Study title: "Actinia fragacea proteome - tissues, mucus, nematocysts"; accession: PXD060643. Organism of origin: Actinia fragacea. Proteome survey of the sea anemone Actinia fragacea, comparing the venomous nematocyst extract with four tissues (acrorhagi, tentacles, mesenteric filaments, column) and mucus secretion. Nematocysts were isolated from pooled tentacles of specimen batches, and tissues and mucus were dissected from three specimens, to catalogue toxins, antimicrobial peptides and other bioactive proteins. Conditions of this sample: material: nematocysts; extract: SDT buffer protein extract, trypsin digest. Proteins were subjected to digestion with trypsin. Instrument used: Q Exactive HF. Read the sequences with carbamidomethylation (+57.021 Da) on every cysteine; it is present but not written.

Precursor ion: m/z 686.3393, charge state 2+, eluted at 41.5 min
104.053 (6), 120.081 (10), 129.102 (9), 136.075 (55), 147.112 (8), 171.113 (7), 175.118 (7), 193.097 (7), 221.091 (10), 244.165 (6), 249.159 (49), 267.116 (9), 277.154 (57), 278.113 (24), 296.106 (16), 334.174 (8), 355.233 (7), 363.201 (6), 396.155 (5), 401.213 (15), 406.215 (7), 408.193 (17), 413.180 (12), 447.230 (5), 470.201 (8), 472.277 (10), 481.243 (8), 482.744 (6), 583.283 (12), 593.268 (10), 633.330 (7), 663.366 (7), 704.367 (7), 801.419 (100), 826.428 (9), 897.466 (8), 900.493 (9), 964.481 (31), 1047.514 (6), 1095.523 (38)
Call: YIMYPASVSGQR
Conf.: 99%
Runners-up: none
Mods: none | Matched intensity: 63% | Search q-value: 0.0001 | Protein: ADAM 17-like protease isoform X1 (LOC116292316, A0A6P8HGC5) | Protein positions: 409-420
Peak assignments:
104.053 6 immonium M
120.081 10 unassigned
129.102 9 unassigned
136.075 55 immonium Y
147.112 8 unassigned
171.113 7 unassigned
175.118 7 y1
193.097 7 unassigned
221.091 10 unassigned
244.165 6 unassigned
249.159 49 a2
267.116 9 unassigned
277.154 57 b2
278.113 24 unassigned
296.106 16 unassigned
334.174 8 unassigned
355.233 7 unassigned
363.201 6 unassigned
396.155 5 unassigned
401.213 15 y8++
406.215 7 unassigned
408.193 17 b3
413.180 12 unassigned
447.230 5 y4
470.201 8 unassigned
472.277 10 unassigned
481.243 8 unassigned
482.744 6 y9++
583.283 12 unassigned
593.268 10 unassigned
633.330 7 y6
663.366 7 unassigned
704.367 7 y7
801.419 100 y8
826.428 9 unassigned
897.466 8 unassigned
900.493 9 unassigned
964.481 31 y9
1047.514 6 unassigned
1095.523 38 y10